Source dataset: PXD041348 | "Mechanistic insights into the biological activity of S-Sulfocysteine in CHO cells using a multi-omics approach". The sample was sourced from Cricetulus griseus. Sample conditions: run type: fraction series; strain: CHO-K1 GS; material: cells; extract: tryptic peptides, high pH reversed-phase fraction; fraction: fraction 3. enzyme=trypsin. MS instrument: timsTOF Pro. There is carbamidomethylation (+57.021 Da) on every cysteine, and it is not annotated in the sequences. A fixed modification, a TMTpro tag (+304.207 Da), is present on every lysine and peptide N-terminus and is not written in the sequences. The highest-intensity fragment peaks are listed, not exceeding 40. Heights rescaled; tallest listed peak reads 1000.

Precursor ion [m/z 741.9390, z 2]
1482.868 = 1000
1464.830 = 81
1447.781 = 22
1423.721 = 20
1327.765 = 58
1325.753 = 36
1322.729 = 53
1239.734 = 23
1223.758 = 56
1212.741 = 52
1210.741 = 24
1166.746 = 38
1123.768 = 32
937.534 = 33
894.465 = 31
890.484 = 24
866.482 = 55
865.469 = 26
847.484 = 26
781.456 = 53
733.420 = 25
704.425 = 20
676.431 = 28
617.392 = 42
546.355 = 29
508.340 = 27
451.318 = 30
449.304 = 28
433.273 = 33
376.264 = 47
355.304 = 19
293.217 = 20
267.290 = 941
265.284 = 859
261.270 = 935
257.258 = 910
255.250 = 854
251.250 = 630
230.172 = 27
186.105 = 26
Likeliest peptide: QLATEQGK (very likely, 90%)
Share of listed intensity explained: 18%
Backbone bonds with an ion: 6 of 7
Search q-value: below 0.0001
Measured neutral mass: 1481.863 Da
Assignments:
1482.868 = 1000 precursor+
1464.830 = 81 none
1447.781 = 22 none
1423.721 = 20 none
1327.765 = 58 none
1325.753 = 36 none
1322.729 = 53 none
1239.734 = 23 none
1223.758 = 56 none
1212.741 = 52 none
1210.741 = 24 none
1166.746 = 38 none
1123.768 = 32 none
937.534 = 33 y(6)+
894.465 = 31 none
890.484 = 24 none
866.482 = 55 y(5)+
865.469 = 26 none
847.484 = 26 b(5)+
781.456 = 53 none
733.420 = 25 precursor-NH3++
704.425 = 20 none
676.431 = 28 none
617.392 = 42 b(3)+
546.355 = 29 b(2)+
508.340 = 27 y(2)+
451.318 = 30 y(1)+
449.304 = 28 none
433.273 = 33 b(1)+
376.264 = 47 none
355.304 = 19 none
293.217 = 20 none
267.290 = 941 none
265.284 = 859 none
261.270 = 935 none
257.258 = 910 none
255.250 = 854 none
251.250 = 630 none
230.172 = 27 none
186.105 = 26 none